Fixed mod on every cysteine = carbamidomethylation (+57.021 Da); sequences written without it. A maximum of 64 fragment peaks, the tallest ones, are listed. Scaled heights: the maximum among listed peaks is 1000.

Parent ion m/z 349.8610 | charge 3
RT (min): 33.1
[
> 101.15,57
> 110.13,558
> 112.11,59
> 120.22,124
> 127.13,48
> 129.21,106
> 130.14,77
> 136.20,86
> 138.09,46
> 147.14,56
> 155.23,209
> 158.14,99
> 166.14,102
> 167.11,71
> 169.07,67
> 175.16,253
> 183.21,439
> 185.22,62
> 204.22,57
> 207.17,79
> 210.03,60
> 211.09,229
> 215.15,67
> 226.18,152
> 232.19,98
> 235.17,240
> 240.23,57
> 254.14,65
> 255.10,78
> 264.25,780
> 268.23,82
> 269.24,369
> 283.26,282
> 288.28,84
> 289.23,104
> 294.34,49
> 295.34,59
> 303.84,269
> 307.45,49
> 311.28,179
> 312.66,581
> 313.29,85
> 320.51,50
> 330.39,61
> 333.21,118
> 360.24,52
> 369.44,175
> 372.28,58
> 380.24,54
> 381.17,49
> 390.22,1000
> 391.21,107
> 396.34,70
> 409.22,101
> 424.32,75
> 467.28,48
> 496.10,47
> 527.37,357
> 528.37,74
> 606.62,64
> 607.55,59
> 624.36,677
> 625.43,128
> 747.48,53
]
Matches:
- GAT[Dehydrated]VLPHGTGR (confidence 85%)
- another sequence or form (confidence 15%)
Mods: dehydration on T3
Formula: C45H74N16O13
Mass error: -0.9 ppm
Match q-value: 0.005
Observed mass: 1046.561 Da
Peak identities: a2 (101.15), imm(H) (110.13), b2 (129.21), y1-NH3 (158.14), y1 (175.16), y2-NH3 (215.15), y2 (232.19), y5++ (264.25), a4 (283.26), y6-H2O++ (303.84), b4 (311.28), y6++ (312.66), y3 (333.21), y7++ (369.44), y4-H2O (372.28), y4 (390.22), y4 13C (391.21), b5 (424.32), y5 (527.37), y5 13C (528.37), y6 (624.36), y6 13C (625.43)

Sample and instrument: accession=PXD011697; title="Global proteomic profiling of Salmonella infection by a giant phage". The material is from Salmonella phage SPN3US. Experimental condition: material: cells; medium: M9CA medium with glucose. Proteolytic enzyme: trypsin. Data were collected on Orbitrap Fusion Lumos. Fragments were measured at unit resolution, so match them within 0.5 m/z.